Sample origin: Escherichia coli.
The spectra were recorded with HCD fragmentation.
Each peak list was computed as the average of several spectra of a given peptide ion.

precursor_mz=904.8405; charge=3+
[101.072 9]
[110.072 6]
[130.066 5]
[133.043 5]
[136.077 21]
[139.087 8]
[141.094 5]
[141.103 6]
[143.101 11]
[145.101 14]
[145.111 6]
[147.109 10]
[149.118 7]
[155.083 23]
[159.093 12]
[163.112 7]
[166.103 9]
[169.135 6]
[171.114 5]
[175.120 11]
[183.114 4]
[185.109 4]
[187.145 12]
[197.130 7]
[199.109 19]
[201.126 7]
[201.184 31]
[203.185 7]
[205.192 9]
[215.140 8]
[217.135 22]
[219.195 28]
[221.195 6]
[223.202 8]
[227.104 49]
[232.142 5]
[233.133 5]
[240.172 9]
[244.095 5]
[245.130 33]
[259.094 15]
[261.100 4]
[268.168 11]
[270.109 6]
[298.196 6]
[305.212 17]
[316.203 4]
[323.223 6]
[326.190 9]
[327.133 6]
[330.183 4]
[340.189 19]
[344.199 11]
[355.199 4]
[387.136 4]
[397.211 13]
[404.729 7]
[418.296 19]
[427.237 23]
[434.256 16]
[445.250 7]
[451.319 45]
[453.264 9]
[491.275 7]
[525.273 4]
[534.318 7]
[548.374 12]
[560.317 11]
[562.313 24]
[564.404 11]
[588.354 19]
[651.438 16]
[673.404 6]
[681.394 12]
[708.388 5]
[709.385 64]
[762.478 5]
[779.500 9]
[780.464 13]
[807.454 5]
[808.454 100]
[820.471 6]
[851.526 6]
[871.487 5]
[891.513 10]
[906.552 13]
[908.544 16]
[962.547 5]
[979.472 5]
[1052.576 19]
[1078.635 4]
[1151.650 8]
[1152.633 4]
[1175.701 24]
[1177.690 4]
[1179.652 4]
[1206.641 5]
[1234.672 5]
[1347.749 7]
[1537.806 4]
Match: (itraq8)-EGAFVPFVTLGDPGIEQSLK(itraq8)
Confidence: very high
Mods: an iTRAQ 8-plex tag on the N-terminus and an iTRAQ 8-plex tag on K20
Chemical formula: C111[13C]14H198N28[15N]2O36
Calculated mass: 2711.4995 Da
Cleavages seen: 15 of 19
Source protein: Tryptophan synthase alpha chain (trpA, P0A877)
Residues: 16-35
Organism: Escherichia coli
Order not fixed by the main ion series: P6-F7, T9-L10, G11-D12, G14-I15
Assignments:
b5+ 808.45
b4+ 709.39
y1+ 451.32
y8+ 1175.70
b3+ 562.31
y8++ 588.35
b7+ 1052.58
whole tag 305.21
b1+ 434.26
y5+ 908.54
y3+ 651.44
int PGIE 397.21
a5+ 780.46
a4+ 681.39
y2+ 564.40
int PGI 268.17
int FVP 344.20
y5-NH3+ 891.51
y4+ 779.50
imm. Q 101.07
b8+ 1151.65
a3+ 534.32
int PFVT 445.25
y10+ 1347.75
b2+ 491.28
int GDPG 327.13
int GDP 270.11
b9-H2O+ 1234.67
y4-NH3+ 762.48
y7+ 1078.64
b12+ 1537.81
int PGIEQ 525.27